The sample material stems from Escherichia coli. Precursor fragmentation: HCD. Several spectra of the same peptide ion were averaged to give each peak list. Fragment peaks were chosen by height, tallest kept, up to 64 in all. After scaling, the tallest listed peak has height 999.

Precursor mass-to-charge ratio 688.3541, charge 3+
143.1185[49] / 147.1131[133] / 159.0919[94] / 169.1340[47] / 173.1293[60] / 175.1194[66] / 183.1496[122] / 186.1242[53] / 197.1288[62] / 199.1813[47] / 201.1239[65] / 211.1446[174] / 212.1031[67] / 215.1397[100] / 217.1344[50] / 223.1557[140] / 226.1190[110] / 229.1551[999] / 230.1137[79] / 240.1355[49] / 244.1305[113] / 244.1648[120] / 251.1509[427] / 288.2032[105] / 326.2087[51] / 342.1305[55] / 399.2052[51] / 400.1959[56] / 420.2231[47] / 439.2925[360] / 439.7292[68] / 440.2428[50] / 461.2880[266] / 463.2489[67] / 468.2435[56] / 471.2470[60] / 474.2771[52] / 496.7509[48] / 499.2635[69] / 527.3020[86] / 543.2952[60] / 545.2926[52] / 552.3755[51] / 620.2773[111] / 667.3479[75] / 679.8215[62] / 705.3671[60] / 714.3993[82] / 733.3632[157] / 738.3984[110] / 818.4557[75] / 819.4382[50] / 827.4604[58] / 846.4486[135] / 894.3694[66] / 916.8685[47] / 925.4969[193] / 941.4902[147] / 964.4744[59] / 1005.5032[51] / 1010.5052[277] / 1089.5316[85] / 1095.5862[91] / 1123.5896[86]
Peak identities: 147.1131 y1 | 400.1959 b4 | 545.2926 b10(2+) | 620.2773 b6 | 705.3671 a7 | 714.3993 y6 | 733.3632 b7 | 818.4557 a8 | 846.4486 b8
Match: RGADGYLLKDMEPEDLLK - 90%
Modified residues: none
Molecular formula: C90H147N23O30S
Share of listed intensity explained: 12%
Order taken from the database: R1-D4, G5-Y6, K9-D10, M11-E12, P13-L17